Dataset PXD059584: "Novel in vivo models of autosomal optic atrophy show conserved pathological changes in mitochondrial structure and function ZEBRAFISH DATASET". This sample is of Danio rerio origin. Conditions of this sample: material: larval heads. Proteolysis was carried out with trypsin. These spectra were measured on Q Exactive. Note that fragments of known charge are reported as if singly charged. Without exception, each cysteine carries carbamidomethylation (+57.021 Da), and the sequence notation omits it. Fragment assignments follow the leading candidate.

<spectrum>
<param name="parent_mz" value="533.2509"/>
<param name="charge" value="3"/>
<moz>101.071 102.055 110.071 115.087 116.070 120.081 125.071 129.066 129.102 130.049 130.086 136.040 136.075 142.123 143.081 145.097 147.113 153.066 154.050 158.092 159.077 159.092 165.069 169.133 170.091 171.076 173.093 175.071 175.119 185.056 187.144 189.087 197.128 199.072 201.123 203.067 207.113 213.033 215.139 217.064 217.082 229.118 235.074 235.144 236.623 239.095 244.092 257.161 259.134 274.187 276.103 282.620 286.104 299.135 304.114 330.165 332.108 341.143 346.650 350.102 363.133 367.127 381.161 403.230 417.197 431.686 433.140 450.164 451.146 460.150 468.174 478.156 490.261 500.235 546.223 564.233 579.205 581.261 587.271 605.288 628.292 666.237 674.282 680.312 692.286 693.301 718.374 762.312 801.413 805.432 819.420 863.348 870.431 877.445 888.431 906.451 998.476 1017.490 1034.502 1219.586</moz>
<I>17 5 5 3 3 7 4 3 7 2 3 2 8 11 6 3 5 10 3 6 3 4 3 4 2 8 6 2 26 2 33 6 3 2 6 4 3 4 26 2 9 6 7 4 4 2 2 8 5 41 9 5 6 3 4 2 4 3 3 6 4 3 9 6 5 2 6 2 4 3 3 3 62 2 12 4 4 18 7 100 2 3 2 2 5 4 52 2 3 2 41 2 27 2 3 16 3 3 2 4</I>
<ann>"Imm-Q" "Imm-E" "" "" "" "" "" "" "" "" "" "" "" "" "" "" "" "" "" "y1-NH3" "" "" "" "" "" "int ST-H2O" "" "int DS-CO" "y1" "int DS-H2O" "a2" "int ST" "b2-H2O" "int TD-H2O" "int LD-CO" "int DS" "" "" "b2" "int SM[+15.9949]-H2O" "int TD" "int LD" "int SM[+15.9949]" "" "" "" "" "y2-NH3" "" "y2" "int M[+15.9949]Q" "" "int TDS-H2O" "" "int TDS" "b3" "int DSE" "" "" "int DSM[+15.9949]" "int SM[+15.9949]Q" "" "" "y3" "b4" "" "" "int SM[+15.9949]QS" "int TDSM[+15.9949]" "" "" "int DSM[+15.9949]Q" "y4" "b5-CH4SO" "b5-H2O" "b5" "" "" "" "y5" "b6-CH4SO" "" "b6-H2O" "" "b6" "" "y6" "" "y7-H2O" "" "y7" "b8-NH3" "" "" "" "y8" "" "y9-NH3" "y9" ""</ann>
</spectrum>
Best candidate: ITDSM[+15.9949]QSTLDSEVR
Posterior probability: 95%
Other candidates: nothing close
Modifications: oxidation on M5
Precursor error: +0.5 ppm
Explained intensity: 70%
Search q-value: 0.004